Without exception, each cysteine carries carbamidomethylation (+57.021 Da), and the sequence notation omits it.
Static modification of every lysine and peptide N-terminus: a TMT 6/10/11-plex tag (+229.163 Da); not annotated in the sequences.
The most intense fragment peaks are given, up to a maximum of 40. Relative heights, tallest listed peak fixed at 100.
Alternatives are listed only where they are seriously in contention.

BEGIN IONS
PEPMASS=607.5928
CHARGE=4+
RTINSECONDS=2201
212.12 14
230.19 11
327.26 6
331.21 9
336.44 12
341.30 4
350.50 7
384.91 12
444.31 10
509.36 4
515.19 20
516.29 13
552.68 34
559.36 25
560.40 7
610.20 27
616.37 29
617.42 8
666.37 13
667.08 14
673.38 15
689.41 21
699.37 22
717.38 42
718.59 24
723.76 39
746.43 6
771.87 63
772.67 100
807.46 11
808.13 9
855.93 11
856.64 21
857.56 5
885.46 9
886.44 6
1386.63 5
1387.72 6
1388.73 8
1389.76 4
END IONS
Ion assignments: 516.29 -> y4; 746.43 -> y6 +TE; 552.68 -> y7++ +K; 666.37 -> y9++ +ID; 723.76 -> y10++ +N; 771.87 -> y11++ +P; 515.19 -> y11+++; 807.46 -> y12++ +A; 855.93 -> y13++ +P; 331.21 -> b1 +T; 444.31 -> b2 +L; 559.36 -> b3 +D; 616.37 -> b4 +G; 717.38 -> b5 +T; 885.46 -> b7 +PA; 699.37 -> b5-H2O; 689.41 -> a5; 560.40 -> b3 isotope; 617.42 -> b4 isotope; 886.44 -> b7 isotope
ID: TLDGTPAPNIDKTELVER 0.99
Modified residues: only the fixed ones
Chemical formula: C100[13C]8H181N25[15N]2O35
Intensity explained: 57%
Bonds covered: 12 of 17
Organism: Mus musculus
Order not shown by the fragments: I10-D11, T13-E14, L15-R18

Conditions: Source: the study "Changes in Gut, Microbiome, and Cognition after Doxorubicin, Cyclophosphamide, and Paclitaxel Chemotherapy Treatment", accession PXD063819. Derived from Mus musculus. The digest was prepared with trypsin. Instrument = Orbitrap Eclipse. Low-resolution MS/MS; allow 0.5 m/z on fragment masses.